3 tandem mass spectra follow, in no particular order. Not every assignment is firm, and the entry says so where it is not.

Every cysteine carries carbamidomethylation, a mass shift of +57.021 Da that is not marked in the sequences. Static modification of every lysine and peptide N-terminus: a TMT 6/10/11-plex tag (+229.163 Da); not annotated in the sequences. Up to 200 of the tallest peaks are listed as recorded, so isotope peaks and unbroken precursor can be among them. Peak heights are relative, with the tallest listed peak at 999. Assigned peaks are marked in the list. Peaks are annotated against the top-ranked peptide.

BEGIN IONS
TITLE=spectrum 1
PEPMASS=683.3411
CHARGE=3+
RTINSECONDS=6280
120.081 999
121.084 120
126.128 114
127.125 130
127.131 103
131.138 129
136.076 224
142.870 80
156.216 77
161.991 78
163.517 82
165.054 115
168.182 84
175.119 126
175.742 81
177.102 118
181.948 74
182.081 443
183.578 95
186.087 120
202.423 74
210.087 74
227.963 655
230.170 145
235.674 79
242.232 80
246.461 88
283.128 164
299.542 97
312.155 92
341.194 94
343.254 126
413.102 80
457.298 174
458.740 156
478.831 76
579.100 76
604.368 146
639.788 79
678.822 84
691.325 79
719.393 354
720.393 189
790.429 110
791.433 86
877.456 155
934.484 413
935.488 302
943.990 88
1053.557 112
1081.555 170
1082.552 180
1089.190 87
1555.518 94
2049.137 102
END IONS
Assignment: not identified

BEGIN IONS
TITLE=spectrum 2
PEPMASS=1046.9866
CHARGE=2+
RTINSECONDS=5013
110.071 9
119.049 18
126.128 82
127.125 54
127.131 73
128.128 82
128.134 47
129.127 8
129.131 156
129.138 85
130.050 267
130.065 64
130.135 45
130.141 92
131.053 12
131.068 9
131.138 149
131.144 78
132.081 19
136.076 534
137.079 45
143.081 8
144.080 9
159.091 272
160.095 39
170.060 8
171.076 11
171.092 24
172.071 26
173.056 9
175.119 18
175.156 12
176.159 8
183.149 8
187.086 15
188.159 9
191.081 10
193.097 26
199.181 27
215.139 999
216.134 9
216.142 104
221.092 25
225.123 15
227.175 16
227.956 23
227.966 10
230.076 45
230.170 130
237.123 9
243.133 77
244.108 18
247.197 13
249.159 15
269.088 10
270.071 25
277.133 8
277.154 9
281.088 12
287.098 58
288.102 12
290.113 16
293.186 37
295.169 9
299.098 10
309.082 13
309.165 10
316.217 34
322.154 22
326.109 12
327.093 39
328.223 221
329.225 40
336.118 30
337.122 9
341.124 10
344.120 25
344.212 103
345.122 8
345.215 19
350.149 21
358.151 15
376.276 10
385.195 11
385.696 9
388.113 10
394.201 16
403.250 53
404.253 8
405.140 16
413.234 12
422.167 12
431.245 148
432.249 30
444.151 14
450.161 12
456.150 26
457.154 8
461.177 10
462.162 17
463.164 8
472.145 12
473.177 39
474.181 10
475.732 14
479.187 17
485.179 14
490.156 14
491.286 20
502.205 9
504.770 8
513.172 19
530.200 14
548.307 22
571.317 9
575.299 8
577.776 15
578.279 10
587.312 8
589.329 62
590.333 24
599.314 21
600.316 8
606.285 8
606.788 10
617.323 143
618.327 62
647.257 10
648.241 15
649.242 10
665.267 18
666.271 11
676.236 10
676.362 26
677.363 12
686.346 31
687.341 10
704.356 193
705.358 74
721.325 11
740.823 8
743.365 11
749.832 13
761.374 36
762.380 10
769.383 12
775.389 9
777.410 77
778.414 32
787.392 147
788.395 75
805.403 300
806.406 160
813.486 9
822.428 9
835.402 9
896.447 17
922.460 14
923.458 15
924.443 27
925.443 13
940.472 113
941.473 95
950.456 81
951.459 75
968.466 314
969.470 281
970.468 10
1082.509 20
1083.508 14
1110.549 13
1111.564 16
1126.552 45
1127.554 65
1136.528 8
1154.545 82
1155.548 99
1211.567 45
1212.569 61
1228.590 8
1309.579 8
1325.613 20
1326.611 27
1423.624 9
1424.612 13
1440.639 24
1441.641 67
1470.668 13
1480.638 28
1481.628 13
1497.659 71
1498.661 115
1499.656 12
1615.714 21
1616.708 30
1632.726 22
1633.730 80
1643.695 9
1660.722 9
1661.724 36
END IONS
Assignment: unidentified

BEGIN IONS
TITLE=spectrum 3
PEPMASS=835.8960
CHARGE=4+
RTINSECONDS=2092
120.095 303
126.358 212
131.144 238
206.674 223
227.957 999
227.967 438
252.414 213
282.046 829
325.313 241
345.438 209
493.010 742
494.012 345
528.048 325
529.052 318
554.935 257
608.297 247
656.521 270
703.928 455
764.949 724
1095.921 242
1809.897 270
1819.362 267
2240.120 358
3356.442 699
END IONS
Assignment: unknown

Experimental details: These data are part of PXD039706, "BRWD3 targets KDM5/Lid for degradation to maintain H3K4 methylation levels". The sample comes from Drosophila melanogaster. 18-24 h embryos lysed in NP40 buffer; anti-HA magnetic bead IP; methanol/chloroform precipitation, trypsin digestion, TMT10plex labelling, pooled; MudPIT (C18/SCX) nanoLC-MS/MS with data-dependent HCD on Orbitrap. Recorded for this sample: material: embryos; time: 18-24 h after egg laying; extract: anti-HA immunoprecipitation; mixed conditions: BRWD3-HA IP and Oregon-R control IP, 3 replicates each. Digestion of the proteins employed trypsin. Data were collected with HCD fragmentation on Orbitrap Fusion.